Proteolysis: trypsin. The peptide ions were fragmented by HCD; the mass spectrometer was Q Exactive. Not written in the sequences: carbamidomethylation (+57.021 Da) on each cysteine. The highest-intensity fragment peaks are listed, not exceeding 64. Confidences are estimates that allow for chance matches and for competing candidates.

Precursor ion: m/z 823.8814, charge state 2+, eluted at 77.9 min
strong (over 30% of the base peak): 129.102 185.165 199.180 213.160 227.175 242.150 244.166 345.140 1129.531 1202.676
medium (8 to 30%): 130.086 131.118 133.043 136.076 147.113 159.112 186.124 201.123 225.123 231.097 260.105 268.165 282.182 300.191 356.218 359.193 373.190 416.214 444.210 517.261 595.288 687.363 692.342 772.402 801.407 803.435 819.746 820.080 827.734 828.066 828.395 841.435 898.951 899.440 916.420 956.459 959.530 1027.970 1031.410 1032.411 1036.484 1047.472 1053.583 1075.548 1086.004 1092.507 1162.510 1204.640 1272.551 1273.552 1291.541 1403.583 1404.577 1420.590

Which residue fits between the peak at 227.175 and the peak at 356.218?
The gap amounts to 129.043; the matching residue is glutamate (E) at residue mass 129.043.

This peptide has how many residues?
Length: 15 residues.

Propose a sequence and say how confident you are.
1. LLEEDMDNGLSADPK	0.99

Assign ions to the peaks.
a2 = 199.180 | y2 = 244.166 | b2 = 227.175 | y1-H2O = 129.102 | y1 = 147.113 | y5 = 517.261 | y12-H2O = 1273.552 | b3 = 356.218 | b13 13C = 1404.577 | y9 = 916.420 | y11 = 1162.510 | y13 = 1420.590 | y12 = 1291.541 | y8 = 801.407 | y7 = 687.363 | b13 = 1403.583 | y1-NH3 = 130.086 | y10 = 1047.472 | y3 = 359.193

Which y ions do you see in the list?
y1, y2, y3, y5, y7, y8, y9, y10, y11, y12 and y13.